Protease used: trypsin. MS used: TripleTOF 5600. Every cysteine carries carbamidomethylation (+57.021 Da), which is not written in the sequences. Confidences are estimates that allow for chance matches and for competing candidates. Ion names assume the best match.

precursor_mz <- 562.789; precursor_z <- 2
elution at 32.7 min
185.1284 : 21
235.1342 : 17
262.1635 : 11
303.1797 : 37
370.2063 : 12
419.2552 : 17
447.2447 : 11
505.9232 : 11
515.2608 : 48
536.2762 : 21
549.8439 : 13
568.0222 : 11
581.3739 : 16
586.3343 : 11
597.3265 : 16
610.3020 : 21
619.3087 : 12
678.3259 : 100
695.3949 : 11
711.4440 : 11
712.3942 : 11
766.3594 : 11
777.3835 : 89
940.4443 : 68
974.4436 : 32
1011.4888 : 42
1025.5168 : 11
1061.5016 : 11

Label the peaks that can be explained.
185.1284 b2, 303.1797 y2, 515.2608 y4, 678.3259 y5, 777.3835 y6, 940.4443 y7, 1011.4888 y8

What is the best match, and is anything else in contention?
IAYVYPDQR (confident)

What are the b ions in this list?
b2.

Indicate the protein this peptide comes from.
Histone-lysine N-methyltransferase SETD7 (Setd7, Q8VHL1), residues 144 to 152.

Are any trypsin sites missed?
None were missed.

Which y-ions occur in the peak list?
y2, y4, y5, y6, y7 and y8.